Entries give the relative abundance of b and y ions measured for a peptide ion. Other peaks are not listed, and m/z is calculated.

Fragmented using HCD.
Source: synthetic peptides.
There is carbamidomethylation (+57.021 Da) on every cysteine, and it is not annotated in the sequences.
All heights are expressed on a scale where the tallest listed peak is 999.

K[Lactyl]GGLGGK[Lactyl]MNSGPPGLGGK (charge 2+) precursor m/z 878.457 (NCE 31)
147.113 270 y1
204.134 163 y2
258.145 278 b2
261.156 377 y3
315.166 999 b3
374.240 106 y4
428.250 190 b4
431.261 134 y5
442.235 62 y10++
485.272 61 b5
528.314 184 y6
542.293 41 b6
607.814 13 y12++
614.803 40 b12++
625.367 639 y7
663.330 10 b13++
664.835 21 y14++
682.388 281 y8
721.377 9 y15++
742.409 106 b7
748.382 11 b15++
749.888 60 y16++
769.420 320 y9
778.398 11 y17++
873.450 76 b8
883.463 227 y10
987.493 33 b9
1014.504 247 y11
1074.525 27 b10
1131.546 26 b11
1214.620 99 y12
1228.599 9 b12
1271.641 163 y13
1325.652 5 b13
1328.663 469 y14
1441.747 37 y15
1495.757 4 b15
1498.768 31 y16
1555.790 15 y17

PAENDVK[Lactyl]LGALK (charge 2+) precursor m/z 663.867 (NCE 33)
147.113 618 y1
169.097 955 b2
260.197 384 y2
298.140 438 b3
331.234 123 y3
388.255 670 y4
412.183 209 b4
413.701 96 b7++
470.243 77 b8++
498.753 95 b9++
501.340 545 y5
527.210 357 b5
626.278 130 b6
701.456 812 y6
800.524 545 y7
826.394 124 b7
915.551 290 y8
996.500 98 b9
1029.594 659 y9
1067.537 113 b10
1158.636 999 y10
1229.674 939 y11

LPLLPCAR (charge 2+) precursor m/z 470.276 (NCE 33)
175.119 88 y1
211.144 571 b2
246.156 10 y2
252.123 37 y4++
308.665 27 y5++
324.228 225 b3
406.187 23 y3
413.734 156 y7++
437.312 19 b4
503.239 999 y4
616.324 516 y5
729.408 463 y6
826.460 184 y7

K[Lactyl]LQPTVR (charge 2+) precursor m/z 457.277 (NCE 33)
175.119 235 y1
236.648 7 y4++
274.187 42 y2
314.207 207 b2
357.219 11 y6++
375.235 53 y3
442.266 158 b3
472.288 999 y4
539.319 6 b4
600.346 766 y5
713.430 402 y6